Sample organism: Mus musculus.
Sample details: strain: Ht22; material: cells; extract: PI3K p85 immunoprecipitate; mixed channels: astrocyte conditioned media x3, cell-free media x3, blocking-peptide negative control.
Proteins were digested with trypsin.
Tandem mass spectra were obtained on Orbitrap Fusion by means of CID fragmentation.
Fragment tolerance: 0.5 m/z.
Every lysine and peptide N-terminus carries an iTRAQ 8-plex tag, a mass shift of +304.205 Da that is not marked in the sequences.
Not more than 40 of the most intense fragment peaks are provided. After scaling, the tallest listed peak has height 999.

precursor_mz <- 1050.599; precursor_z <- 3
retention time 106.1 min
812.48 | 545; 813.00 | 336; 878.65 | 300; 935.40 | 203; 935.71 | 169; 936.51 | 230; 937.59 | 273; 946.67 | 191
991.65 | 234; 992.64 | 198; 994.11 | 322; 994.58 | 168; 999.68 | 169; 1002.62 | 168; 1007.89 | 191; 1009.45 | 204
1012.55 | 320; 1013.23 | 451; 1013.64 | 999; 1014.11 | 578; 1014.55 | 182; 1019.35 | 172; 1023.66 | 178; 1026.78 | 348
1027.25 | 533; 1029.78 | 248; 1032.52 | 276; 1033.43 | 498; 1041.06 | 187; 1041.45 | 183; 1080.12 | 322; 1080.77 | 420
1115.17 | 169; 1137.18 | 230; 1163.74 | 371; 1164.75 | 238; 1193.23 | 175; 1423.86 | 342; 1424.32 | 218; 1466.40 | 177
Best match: KEREEDIDLHLGDILTVNK 90%
Modifications: only the fixed ones | Formula: C117[13C]21H233N36[15N]3O43 | Monoisotopic mass: 3148.7860 Da | Share of listed intensity explained: 21% | Bond coverage: 6 of 18 | Measured neutral mass: 3148.775 Da
Peaks accounted for: 878.65 (y5), 935.40 (y14++), 937.59 (b10++), 991.65 (y6), 994.11 (b11++), 1080.12 (b13++), 1163.74 (y8), 1164.75 (y8 13C), 1193.23 (b15++)